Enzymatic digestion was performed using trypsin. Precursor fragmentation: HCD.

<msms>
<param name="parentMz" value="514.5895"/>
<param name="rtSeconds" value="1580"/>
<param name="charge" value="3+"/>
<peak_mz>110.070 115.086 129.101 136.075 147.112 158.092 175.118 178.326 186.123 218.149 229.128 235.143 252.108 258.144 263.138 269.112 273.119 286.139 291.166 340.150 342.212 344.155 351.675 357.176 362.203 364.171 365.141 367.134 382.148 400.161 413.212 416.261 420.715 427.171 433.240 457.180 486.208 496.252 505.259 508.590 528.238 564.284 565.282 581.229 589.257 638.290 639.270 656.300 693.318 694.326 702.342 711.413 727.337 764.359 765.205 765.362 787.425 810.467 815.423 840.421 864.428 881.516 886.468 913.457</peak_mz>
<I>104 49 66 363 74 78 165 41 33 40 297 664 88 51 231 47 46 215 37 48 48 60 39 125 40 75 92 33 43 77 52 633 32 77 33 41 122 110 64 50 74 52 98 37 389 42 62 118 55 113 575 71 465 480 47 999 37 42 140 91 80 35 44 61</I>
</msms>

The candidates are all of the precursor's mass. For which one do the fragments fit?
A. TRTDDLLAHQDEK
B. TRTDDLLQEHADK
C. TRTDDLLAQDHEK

Choice C (TRTDDLLAQDHEK). Ion matches (b and y): 11 for A, 9 for B and 14 for C.

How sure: secure, 99%
Fragment annotation:
110.070  imm H
129.101  y1-18
147.112  y1
258.144  y2-18
351.675  b6(2+)
364.171  y6(2+)
413.212  y3
420.715  y7(2+)
508.590  prec-18(3+)
528.238  y4
565.282  b10(2+)
589.257  b5
638.290  y5-18
639.270  y5-17
656.300  y5
702.342  b6
727.337  y6
787.425  a7
815.423  b7
840.421  y7
886.468  b8
Probable second peptide in the scan: YVAEMAAGSK/2 at m/z 513.75, with b2 263.138, y3 291.166, y4 362.203, y5 433.240, y6 564.284, y8 764.359